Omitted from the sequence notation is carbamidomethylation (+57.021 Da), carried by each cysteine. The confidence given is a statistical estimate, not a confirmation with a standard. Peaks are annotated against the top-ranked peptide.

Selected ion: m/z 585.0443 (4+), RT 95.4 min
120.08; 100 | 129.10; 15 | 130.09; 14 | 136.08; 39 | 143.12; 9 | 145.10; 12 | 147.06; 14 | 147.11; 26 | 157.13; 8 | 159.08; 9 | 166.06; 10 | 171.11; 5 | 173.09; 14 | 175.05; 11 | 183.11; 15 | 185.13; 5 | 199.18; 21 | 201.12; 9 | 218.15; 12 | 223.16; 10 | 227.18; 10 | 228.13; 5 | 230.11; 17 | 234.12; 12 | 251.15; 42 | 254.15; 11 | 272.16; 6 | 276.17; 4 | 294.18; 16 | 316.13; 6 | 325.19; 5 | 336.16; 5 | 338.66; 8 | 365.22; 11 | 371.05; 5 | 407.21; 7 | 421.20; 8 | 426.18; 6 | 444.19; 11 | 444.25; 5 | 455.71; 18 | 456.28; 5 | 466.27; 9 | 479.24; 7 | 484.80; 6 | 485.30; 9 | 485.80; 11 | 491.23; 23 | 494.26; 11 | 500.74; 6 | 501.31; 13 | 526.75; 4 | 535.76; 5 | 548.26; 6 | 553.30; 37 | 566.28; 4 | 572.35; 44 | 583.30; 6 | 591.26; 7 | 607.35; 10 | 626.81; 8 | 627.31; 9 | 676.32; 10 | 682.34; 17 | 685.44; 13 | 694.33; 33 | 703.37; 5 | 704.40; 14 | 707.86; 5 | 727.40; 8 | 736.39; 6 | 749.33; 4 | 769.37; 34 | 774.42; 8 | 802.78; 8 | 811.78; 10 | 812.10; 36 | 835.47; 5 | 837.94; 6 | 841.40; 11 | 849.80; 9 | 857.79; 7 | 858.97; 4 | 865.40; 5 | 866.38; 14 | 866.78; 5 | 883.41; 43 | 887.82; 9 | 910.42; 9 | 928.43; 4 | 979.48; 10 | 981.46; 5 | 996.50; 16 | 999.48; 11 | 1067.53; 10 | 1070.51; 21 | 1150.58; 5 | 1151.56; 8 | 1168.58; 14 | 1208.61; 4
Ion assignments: 147.11 y1 +K | 218.15 y2 +A | 365.22 y3 +F | 183.11 y3++ | 466.27 y4 +T | 553.30 y5 +S | 682.34 y6 +E | 769.37 y7 +S | 883.41 y8 +N | 996.50 y9 +L | 1067.53 y10 +A | 1168.58 y11 +T | 251.15 b2 +LH | 479.24 b4 +PM | 566.28 b5 +S | 694.33 b6 +Q | 841.40 b7 +F | 421.20 b7++ | 928.43 b8 +S | 999.48 b9 +A | 1070.51 b10 +A | 535.76 b10++ | 129.10 y1-H2O | 130.09 y1-NH3 | 201.12 y2-NH3 | 865.40 y8-H2O | 866.38 y8-NH3 | 979.48 y9-NH3 | 1150.58 y11-H2O | 548.26 b5-H2O | 676.32 b6-H2O | 338.66 b6-H2O++ | 910.42 b8-H2O | 455.71 b8-H2O++ | 981.46 b9-H2O | 491.23 b9-H2O++ | 526.75 b10-H2O++ | 1151.56 b11-H2O | 626.81 b12-H2O++ | 223.16 a2 | 143.12 internal-AV-CO | 145.10 internal-TA-CO | 157.13 internal-AL-CO | 159.08 internal-SA | 171.11 internal-AV | 173.09 internal-TA | 185.13 internal-AL | 228.13 internal-LN | 230.11 internal-SAA | 254.15 internal-AVT-H2O | 272.16 internal-AVT | 316.13 internal-PMS | 336.16 internal-STF | 444.19 internal-PMSQ | 591.26 internal-PMSQF | 120.08 imm. F | 627.31 b12-H2O++ isotope
Ranking:
* LHPMSQFSAAVTALNSESTFAK - 0.99
Modified residues: none; Precursor mass error: +0.4 ppm; Bond coverage: 19 of 21; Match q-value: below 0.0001; Taxon: Trichoplusia ni; Order not fixed by the main ion series: L1-H2, P3-M4

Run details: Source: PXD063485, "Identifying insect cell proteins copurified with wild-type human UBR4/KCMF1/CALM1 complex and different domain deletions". Species of origin: Trichoplusia ni. Sample conditions: strain: High Five cells; material: purified recombinant human UBR4/KCMF1/CALM1 complex with copurified insect proteins; extract: HisTrap affinity and size-exclusion purification. The proteins had been digested by trypsin. Instrument: Orbitrap Exploris 480; fragmentation: HCD.